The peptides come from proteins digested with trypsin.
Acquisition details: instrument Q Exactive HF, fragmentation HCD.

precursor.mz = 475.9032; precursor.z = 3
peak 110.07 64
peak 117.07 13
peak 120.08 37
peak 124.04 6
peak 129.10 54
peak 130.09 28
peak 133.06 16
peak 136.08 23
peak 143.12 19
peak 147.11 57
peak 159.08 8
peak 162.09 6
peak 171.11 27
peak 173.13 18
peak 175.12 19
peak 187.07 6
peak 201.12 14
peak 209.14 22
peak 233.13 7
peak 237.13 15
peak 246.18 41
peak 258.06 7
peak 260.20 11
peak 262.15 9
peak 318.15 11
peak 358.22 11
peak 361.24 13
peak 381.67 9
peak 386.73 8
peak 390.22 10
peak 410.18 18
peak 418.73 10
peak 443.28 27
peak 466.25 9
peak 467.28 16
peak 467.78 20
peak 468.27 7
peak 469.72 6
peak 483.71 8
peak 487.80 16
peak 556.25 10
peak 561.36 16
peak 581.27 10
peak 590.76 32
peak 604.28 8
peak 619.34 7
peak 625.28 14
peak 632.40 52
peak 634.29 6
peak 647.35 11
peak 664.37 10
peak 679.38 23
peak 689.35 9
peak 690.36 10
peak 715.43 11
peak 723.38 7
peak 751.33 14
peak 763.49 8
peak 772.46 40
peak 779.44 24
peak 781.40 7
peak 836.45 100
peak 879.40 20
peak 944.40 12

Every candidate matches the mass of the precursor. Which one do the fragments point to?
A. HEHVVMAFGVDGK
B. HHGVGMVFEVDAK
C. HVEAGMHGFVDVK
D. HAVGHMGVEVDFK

Option C. Ion types: b and y; matched: 1 for A, 1 for B, 9 for C and 1 for D.

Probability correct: 99%
Ions assigned: 110.07 [Imm-H]; 120.08 [Imm-F]; 129.10 [y1-H2O]; 130.09 [y1-NH3]; 147.11 [y1]; 209.14 [a2]; 237.13 [b2]; 246.18 [y2]; 381.67 [b7(2+)]; 410.18 [b8(2+)]; 483.71 [b9(2+)]; 590.76 [b11(2+)]; 625.28 [b6]; 664.37 [y6]
Likely also present: IGM[Oxidation]ATVTLK, 2+, precursor 475.27. Ions: 171.11 [b2]; 260.20 [y2]; 318.15 [b3]; 361.24 [y3]; 561.36 [y5]; 632.40 [y6]; 779.44 [y7]; 836.45 [y8]